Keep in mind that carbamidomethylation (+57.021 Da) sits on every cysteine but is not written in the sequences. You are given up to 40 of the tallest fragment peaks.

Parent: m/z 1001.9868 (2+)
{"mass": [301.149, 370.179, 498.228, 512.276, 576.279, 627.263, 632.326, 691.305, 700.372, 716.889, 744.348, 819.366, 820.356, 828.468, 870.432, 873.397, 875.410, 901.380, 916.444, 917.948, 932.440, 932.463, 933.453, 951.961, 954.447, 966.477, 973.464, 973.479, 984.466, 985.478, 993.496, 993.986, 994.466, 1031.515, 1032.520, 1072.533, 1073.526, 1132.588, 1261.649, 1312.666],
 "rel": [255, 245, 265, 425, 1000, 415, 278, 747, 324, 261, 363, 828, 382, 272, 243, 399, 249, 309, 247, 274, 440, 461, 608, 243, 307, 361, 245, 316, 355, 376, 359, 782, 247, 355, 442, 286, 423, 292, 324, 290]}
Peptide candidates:
1) TAGAGTGEVEVVIQDPM[+15.9949]GQK [likely, 80%]
2) TAGAGTGEVEVVIQDP[+15.9949]MGQK [long shot, 10%]
Localization is not certain.
Protein: Filamin-A (FLNA, P21333)
Location: 408-427
Peak assignments for the leading candidate: y5 576.279; y6 691.305; y7 819.366; y8 932.440; y9 1031.515; b4 301.149; b9 744.348; b10 873.397; b14 1312.666; b7-H2O 498.228; b8-H2O 627.263; b11-H2O 954.447; y9 13C 1032.520

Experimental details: Sample organism: Homo sapiens. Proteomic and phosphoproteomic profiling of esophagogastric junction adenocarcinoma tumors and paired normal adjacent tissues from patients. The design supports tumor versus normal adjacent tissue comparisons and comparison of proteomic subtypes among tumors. Experimental condition: material: esophagogastric junction tissue. Proteolysis: trypsin. Acquired on autoflex.